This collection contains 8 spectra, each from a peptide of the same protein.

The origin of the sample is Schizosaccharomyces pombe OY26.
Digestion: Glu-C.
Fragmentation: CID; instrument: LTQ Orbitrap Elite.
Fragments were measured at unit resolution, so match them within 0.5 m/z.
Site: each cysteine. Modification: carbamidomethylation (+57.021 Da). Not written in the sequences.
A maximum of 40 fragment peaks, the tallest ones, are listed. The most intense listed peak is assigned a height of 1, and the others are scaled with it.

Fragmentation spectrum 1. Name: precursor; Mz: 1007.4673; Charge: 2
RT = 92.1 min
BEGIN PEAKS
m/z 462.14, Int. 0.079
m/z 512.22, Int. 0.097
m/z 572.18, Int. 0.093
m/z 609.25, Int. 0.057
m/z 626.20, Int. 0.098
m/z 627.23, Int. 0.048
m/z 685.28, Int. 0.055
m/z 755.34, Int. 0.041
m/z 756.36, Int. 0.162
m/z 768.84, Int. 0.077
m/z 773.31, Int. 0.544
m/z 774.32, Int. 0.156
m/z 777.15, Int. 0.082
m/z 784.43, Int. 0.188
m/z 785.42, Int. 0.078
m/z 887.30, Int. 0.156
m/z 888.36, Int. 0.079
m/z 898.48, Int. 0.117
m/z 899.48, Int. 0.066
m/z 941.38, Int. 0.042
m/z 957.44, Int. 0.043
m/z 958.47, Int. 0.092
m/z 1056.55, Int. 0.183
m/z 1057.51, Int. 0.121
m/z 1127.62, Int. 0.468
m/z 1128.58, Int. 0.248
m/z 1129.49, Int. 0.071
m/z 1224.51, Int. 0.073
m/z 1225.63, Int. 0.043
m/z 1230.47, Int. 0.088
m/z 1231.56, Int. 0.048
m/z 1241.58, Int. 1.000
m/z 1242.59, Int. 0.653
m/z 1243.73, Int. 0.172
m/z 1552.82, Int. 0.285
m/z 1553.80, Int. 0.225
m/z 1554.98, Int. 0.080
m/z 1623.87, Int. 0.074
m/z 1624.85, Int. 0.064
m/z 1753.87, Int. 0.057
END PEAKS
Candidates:
1. RGWGDLVNSAANPDVAENE (confidence 99%)
Explained peaks: 462.14 y4, 572.18 b5, 685.28 b6, 755.34 y7-H2O, 756.36 a7 or y7-NH3, 773.31 y7, 774.32 y7 13C, 777.15 b15^2+, 784.43 b7, 785.42 b7 13C, 887.30 y8, 888.36 y8 13C, 898.48 b8, 899.48 b8 13C, 941.38 y9-NH3, 957.44 a9, 958.47 y9, 1056.55 b10, 1057.51 b10 13C, 1127.62 b11, 1128.58 b11 13C, 1224.51 b12-NH3, 1225.63 b12-NH3 13C, 1230.47 y12, 1231.56 y12 13C, 1241.58 b12, 1242.59 b12 13C, 1552.82 b15, 1553.80 b15 13C, 1623.87 b16, 1624.85 b16 13C

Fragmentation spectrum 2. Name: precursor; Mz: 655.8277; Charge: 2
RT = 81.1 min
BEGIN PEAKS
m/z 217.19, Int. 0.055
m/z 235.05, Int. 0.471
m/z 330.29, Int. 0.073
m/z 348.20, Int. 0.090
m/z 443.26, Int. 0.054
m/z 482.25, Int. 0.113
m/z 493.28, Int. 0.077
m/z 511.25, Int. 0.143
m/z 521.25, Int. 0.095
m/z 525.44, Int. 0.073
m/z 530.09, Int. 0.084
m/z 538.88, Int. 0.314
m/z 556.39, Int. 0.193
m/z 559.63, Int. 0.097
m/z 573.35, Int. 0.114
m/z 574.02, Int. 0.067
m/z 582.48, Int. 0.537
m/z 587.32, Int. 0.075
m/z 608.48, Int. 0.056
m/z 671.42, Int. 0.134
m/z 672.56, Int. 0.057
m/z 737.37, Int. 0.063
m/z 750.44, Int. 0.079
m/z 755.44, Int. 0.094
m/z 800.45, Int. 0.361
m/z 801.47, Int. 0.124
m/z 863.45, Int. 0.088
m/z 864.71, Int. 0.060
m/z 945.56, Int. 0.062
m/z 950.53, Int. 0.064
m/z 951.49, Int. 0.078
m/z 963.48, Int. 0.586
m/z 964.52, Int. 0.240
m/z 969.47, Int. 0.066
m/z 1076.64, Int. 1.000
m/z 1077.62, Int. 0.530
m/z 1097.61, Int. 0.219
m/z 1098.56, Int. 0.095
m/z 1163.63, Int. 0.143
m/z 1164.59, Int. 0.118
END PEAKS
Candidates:
1. NVKTLDEYLSE (confidence 99%)
Explained peaks: 217.19 y2-H2O, 235.05 y2, 330.29 y3-H2O, 348.20 y3, 443.26 b4, 482.25 b8^2+, 493.28 y4-H2O, 511.25 y4, 538.88 b9^2+, 556.39 b5, 573.35 b10-H2O^2+, 582.48 b10^2+, 671.42 b6, 672.56 b6 13C, 737.37 y6-H2O, 755.44 y6, 800.45 b7, 801.47 b7 13C, 945.56 b8-H2O, 951.49 y8-H2O, 963.48 b8, 964.52 b8 13C, 969.47 y8, 1076.64 b9, 1077.62 b9 13C, 1097.61 y9, 1098.56 y9 13C, 1163.63 b10, 1164.59 b10 13C

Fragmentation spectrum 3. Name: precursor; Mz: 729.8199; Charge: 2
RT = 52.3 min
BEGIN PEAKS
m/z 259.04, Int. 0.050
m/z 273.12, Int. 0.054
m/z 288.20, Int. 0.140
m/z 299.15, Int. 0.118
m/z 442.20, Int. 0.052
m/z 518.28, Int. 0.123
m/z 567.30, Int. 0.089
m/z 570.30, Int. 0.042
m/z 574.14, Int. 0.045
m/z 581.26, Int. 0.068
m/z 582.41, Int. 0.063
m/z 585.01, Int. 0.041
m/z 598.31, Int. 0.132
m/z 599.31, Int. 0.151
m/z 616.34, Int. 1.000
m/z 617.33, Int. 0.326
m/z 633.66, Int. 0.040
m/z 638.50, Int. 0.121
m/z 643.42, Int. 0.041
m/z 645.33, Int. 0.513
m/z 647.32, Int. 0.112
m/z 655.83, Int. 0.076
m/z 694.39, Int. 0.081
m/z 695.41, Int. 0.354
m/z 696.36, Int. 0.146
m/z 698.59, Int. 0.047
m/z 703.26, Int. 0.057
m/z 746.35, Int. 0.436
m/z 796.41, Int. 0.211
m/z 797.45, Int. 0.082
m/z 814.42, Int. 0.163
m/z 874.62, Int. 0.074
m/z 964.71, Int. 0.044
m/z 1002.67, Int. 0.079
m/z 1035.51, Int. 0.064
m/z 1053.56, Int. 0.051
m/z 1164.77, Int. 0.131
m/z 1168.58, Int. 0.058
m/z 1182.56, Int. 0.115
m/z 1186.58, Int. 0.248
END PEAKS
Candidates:
1. GNTPSGAQTPAAEEE (confidence 99%)
Explained peaks: 273.12 b3, 567.30 b7-H2O, 645.33 y6, 695.41 b8-H2O, 746.35 y7, 796.41 b9-H2O, 797.45 b9-H2O 13C, 814.42 b9, 1035.51 b12-H2O, 1053.56 b12, 1168.58 y12-H2O, 1182.56 b13, 1186.58 y12

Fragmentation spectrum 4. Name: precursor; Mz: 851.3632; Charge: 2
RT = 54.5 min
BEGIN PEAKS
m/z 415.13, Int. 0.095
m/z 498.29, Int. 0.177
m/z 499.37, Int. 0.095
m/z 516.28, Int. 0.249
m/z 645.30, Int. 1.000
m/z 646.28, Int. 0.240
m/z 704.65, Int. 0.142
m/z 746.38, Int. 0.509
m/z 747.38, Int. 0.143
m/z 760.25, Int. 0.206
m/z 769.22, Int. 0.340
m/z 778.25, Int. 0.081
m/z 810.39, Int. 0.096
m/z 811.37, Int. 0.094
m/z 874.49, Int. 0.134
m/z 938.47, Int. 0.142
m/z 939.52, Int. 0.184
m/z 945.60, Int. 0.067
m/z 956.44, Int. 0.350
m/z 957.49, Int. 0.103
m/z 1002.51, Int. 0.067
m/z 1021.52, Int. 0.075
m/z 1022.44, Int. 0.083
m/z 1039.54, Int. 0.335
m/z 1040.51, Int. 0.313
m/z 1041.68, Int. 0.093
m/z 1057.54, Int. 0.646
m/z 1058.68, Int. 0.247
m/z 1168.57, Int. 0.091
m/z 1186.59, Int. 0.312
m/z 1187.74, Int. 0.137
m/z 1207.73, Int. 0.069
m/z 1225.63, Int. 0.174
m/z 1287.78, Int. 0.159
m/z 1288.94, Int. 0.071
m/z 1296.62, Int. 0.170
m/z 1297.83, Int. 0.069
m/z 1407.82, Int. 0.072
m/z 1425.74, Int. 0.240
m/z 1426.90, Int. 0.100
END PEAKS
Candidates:
1. NEGNTPSGAQTPAAEEE (confidence 99%)
Explained peaks: 415.13 b4, 498.29 b5-H2O, 516.28 b5, 645.30 y6, 646.28 y6 13C, 746.38 y7, 747.38 y7 13C, 810.39 b9-H2O, 874.49 y8, 938.47 b10-H2O, 939.52 b10-NH3, 945.60 y9, 956.44 b10, 957.49 b10 13C, 1002.51 y10, 1039.54 b11-H2O, 1057.54 b11, 1058.68 b11 13C, 1168.57 y12-H2O, 1186.59 y12, 1187.74 y12 13C, 1207.73 b13-H2O, 1225.63 b13, 1287.78 y13, 1288.94 y13 13C, 1296.62 b14, 1407.82 b15-H2O, 1425.74 b15, 1426.90 b15 13C

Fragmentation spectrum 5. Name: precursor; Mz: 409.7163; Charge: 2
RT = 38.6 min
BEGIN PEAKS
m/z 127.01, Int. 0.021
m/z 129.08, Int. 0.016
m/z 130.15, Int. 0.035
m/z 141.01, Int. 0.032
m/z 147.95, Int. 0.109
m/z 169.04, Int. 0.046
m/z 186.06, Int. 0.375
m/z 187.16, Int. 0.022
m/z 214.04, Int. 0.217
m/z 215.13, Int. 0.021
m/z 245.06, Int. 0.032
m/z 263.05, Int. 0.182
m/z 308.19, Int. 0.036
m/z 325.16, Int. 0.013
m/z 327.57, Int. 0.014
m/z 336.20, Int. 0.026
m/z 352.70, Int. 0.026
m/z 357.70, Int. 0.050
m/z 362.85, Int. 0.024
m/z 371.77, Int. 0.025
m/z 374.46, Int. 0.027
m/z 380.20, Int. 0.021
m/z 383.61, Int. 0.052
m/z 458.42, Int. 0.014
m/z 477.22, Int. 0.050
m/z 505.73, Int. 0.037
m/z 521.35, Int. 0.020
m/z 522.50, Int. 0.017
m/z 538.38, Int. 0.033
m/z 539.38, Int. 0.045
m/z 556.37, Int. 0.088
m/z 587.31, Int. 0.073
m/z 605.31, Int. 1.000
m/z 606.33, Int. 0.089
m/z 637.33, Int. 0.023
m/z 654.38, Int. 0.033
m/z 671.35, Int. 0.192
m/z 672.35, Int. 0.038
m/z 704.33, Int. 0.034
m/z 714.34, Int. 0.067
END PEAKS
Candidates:
1. NVKTLDE (confidence 99%)
Explained peaks: 147.95 y1, 186.06 a2, 214.04 b2, 245.06 y2-H2O, 263.05 y2, 325.16 b3-NH3, 352.70 y6^2+, 477.22 y4, 538.38 b5-H2O, 539.38 b5-NH3, 556.37 b5, 587.31 y5-H2O, 605.31 y5, 606.33 y5 13C, 654.38 b6-NH3, 671.35 b6, 672.35 b6 13C, 704.33 y6

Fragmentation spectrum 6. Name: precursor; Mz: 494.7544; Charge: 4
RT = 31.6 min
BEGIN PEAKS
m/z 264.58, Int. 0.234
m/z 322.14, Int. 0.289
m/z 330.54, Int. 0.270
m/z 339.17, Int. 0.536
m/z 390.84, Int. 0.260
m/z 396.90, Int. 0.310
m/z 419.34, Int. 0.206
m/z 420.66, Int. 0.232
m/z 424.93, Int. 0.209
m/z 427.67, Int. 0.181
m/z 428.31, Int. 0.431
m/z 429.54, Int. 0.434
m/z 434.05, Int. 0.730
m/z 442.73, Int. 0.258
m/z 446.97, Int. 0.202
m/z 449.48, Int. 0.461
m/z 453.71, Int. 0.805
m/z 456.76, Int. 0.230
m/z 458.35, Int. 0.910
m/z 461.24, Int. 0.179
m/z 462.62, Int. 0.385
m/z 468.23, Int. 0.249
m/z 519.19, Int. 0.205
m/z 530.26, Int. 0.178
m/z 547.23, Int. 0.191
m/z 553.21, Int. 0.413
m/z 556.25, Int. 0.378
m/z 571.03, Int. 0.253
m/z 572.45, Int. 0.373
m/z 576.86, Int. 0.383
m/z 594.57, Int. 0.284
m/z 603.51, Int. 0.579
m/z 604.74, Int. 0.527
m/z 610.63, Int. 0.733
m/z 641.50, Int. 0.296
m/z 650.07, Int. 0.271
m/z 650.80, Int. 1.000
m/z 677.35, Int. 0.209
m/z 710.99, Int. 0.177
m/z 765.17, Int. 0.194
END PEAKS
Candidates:
1. FDRHSQTGRVDTKKATE (confidence 99%)
Explained peaks: 322.14 b5^2+, 419.34 b3, 434.05 b11^3+, 553.21 y10^2+ or b14^3+, 556.25 b4, 576.86 b15^3+, 603.51 y11^2+, 610.63 y16^3+ or b16^3+, 641.50 b11-H2O^2+, 650.80 b11^2+, 677.35 y6, 710.99 y13^2+, 765.17 b13^2+

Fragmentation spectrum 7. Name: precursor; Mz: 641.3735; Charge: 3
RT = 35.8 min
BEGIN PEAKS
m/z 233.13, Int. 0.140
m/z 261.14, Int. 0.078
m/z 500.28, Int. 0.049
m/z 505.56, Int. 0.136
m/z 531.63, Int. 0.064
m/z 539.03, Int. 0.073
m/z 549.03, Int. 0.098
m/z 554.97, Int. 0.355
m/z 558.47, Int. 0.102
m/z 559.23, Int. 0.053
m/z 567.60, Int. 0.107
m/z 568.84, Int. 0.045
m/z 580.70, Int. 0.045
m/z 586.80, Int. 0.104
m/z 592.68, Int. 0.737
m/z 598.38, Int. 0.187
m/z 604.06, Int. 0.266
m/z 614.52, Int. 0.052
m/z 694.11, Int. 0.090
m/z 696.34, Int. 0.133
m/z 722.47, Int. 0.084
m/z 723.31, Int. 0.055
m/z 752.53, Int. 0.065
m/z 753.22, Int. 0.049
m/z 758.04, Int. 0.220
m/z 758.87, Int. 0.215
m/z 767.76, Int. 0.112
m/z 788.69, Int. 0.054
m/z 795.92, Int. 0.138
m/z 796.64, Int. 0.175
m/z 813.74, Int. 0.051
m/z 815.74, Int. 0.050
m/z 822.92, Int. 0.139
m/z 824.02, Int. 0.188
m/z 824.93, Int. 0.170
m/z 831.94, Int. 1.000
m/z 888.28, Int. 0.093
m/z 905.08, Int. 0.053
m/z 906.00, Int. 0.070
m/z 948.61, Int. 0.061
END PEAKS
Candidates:
1. LFASLKKSASQKKSAAKE (confidence 99%)
Explained peaks: 233.13 a2, 261.14 b2, 554.97 y16^3+, 592.68 b17^3+, 604.06 y17^3+, 696.34 y13^2+, 752.53 y14^2+, 753.22 b14^2+, 795.92 y15^2+, 824.02 b16^2+, 831.94 y16^2+, 888.28 b17^2+, 905.08 y17^2+

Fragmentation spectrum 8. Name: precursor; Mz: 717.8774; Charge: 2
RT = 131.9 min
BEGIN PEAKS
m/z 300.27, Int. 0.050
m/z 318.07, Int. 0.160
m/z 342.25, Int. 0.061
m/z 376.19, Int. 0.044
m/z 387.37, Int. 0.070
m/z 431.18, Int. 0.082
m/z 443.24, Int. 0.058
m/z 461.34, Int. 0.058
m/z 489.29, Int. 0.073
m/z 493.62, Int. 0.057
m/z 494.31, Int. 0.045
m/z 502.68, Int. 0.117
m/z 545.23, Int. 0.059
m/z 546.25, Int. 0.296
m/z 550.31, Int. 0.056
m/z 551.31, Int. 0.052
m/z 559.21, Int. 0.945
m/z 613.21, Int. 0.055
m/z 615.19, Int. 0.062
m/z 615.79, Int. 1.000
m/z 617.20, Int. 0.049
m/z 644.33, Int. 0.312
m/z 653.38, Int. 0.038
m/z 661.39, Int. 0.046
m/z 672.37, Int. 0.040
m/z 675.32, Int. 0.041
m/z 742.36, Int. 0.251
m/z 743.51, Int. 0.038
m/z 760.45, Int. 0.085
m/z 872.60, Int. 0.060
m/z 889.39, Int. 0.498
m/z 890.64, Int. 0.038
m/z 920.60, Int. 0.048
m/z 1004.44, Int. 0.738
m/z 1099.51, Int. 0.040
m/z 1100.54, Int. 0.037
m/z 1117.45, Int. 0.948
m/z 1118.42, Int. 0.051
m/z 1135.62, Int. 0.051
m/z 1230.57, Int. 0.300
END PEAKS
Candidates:
1. [Acetyl]-SVASKNLFDLLGE (confidence 99%)
Explained peaks: 318.07 y3, 431.18 y4, 502.68 b9^2+, 546.25 y5, 559.21 b10^2+ or y10-H2O^2+, 615.79 b11^2+, 644.33 b12^2+ or y12-H2O^2+, 653.38 y12^2+, 675.32 y6-H2O, 742.36 b7, 743.51 b7 13C, 889.39 b8, 1004.44 b9, 1099.51 b10-H2O, 1117.45 b10, 1135.62 y10, 1230.57 b11

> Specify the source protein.
Ribosome-associated protein oga1 (oga1, O42914).

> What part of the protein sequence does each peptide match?
SVASKNLFDLLGE (2-14), FDRHSQTGRVDTKKATE (122-138), RGWGDLVNSAANPDVAENE (139-157), NEGNTPSGAQTPAAEEE (156-172), GNTPSGAQTPAAEEE (158-172), NVKTLDE (173-179), NVKTLDEYLSE (173-183), LFASLKKSASQKKSAAKE (212-229).

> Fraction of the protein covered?
The peptides include 93 of the 284 residues of the protein (33%).